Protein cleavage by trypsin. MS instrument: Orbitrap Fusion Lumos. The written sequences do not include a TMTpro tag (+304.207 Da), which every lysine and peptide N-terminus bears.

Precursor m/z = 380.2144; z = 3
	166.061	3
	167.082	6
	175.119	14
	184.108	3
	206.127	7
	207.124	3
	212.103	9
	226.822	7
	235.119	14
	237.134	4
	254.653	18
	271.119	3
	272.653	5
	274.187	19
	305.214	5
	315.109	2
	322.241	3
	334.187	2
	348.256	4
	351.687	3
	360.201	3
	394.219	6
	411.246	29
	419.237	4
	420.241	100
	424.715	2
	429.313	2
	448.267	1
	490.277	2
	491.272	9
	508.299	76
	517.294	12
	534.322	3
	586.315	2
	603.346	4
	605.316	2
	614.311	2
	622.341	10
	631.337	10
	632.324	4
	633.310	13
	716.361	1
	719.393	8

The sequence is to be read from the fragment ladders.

The precursor has m/z 380.2144 and charge 3+, which gives a neutral mass of 1137.621 Da.

y series, reading in from the C-terminus, initial value water plus a proton (19.018):
y1 175.119: +156.101 = R
y2 274.187: +99.068 = V
y3 411.246: +137.059 = H
y4 508.299: +97.053 = P
y5 622.341: +114.042 = N
y6 719.393: +97.052 = P
Delta mass, final y ion to intact peptide (MH+): 419.24 = D with the terminal +304.21

b series | from N-terminus | start H+ (1.007):
b1 420.241: +419.234 = D with the terminal +304.21
b2 517.294: +97.053 = P
b3 631.337: +114.043 = N

Answer: the peptide is DPNPHVR, with calculated mass 1137.622 Da.

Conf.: confident
Fragment matches:
175.12 → y1
184.11 → int. PN-CO
206.13 → y3^2
207.12 → int. PH-CO
212.10 → int. PN
235.12 → int. PH
237.13 → int. HV
254.65 → y4^2
274.19 → y2
305.21 → whole tag
334.19 → int. PHV
351.69 → y6-NH3^2
360.20 → y6^2
394.22 → y3-NH3
411.25 → y3
420.24 → b1
424.72 → b5-NH3^2
491.27 → y4-NH3
508.30 → y4
517.29 → b2
603.35 → a3
605.32 → y5-NH3
614.31 → b3-NH3
622.34 → y5
631.34 → b3
719.39 → y6